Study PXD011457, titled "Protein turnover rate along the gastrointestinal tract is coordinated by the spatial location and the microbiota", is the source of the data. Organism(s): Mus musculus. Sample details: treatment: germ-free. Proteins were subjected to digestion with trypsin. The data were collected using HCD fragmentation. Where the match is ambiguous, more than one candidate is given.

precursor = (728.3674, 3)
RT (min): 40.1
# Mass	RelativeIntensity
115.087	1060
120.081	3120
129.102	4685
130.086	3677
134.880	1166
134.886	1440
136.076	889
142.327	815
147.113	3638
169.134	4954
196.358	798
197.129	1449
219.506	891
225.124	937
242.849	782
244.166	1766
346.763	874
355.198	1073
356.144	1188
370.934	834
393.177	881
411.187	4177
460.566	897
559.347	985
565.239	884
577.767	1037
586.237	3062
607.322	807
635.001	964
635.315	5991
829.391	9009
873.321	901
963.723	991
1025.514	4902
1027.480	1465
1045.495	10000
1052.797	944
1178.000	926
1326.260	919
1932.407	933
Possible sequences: {"YRSEVPPTDIPVPEETEPK": 0.90}
Modified residues: none
Formula: C97H151N23O34
Monoisotopic mass: 2182.0794 Da
Mass error: +0.5 ppm
Intensity explained: 72%
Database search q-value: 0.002
Observed mass: 2182.080 Da
Order not fixed by the main ion series: Y1-V5, P6-D9, P11-V12, P13-E17
Matched peaks: y(1) (147.113), y(2) (244.166), y(7) (829.391), y(9) (1025.514), b(5) (635.315), b(9) (1045.495), y(1)-H2O (129.102), y(1)-NH3 (130.086), y(3)-H2O (355.198), b(9)-H2O (1027.480), a(5) (607.322), internal-VP-CO (169.134), internal-VP (197.129), internal-PEE (356.144), internal-PPTD (411.187), internal-PEETE (586.237), imm(Y) (136.076)